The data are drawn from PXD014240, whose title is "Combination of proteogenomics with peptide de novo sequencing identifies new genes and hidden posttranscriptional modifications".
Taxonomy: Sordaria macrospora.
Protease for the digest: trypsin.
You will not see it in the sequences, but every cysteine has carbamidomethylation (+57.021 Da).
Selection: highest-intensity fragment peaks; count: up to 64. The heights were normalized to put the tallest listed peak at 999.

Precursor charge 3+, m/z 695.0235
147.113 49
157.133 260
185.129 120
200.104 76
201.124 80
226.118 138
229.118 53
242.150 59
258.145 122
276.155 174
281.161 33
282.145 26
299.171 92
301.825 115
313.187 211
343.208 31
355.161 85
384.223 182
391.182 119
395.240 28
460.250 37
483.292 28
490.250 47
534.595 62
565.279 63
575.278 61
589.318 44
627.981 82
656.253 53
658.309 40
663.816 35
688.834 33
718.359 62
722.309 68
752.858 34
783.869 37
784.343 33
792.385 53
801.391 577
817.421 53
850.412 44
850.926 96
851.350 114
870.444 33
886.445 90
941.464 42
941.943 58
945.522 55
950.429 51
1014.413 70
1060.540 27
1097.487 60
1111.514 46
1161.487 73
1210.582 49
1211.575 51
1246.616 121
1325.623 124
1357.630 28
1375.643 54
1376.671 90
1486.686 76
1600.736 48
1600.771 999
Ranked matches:
  ALQAVPQEGEDKVEVVDEK (0.99)
Formula: C89H147N23O34 | Error: +0.3 ppm | Source protein: Uncharacterized protein (SMACR_03273, A0A8S9A4T7) | Location: 481-499 | Organism: Sordaria macrospora
Marked peaks:
147.113: y1
157.133: a2
185.129: b2
200.104: internal QA
201.124: internal VE-CO
226.118: internal PQ
229.118: internal VE
242.150: internal LQ
258.145: y2-H2O
276.155: y2
299.171: internal QAV
313.187: b3
355.161: internal PQE
384.223: b4
391.182: y3
483.292: b5
490.250: y4
589.318: y5
656.253: internal PQEGED
718.359: y6
817.421: y7
850.412: y15 2+
941.464: y17-NH3 2+
945.522: y8
1060.540: y9
1246.616: y11
1357.630: y12-H2O
1375.643: y12
1486.686: y13-NH3
1600.771: y14